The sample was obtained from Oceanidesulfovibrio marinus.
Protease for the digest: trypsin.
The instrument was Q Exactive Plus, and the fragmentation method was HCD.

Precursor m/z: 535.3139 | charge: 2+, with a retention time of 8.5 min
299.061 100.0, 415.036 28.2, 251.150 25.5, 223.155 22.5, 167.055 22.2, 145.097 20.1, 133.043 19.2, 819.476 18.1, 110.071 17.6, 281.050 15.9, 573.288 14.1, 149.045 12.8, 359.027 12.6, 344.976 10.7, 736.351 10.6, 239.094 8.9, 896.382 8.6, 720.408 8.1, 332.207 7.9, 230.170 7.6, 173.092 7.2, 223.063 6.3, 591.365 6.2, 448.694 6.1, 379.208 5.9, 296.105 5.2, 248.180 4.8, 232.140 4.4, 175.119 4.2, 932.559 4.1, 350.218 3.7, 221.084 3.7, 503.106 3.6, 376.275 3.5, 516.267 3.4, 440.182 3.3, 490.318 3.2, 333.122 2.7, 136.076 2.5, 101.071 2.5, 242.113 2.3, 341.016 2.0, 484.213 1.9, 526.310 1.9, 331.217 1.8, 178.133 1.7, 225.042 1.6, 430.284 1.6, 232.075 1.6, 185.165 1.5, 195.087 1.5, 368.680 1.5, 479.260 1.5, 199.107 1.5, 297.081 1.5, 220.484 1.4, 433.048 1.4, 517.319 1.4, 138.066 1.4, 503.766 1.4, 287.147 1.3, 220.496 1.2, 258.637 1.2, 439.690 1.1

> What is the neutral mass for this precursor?
The m/z less the proton mass (1.00728), all multiplied by 2, is 1068.613 Da.

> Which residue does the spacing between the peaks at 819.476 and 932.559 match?
The spacing of 113.083 matches leucine or isoleucine (L/I), whose residue mass is 113.084.

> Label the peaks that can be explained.
imm. H	110.071
a2+	223.155
cleaved tag	230.170
b2+	251.150
b3-H2O+	332.207
b3+	350.218
y1+	376.275
b4+	479.260
y2+	490.318
precursor-H2O++	526.310
y3+	591.365
y4+	720.408
y5+	819.476
y6+	932.559

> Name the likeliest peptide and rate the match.
HLVETNK[+229.1629]
Conf.: 99%
Also possible: none in contention

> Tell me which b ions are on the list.
b2, b3 and b4.

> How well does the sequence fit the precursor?
The calculated m/z comes out at 535.3138, for an error of +0.2 ppm.

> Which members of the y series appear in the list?
y1, y2, y3, y4, y5 and y6.

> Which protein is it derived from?
Hydroxylamine oxidoreductase (E8L03_19655, A0ABX6NL64), residues 408 to 414; it is shared, with other genes numbering 1.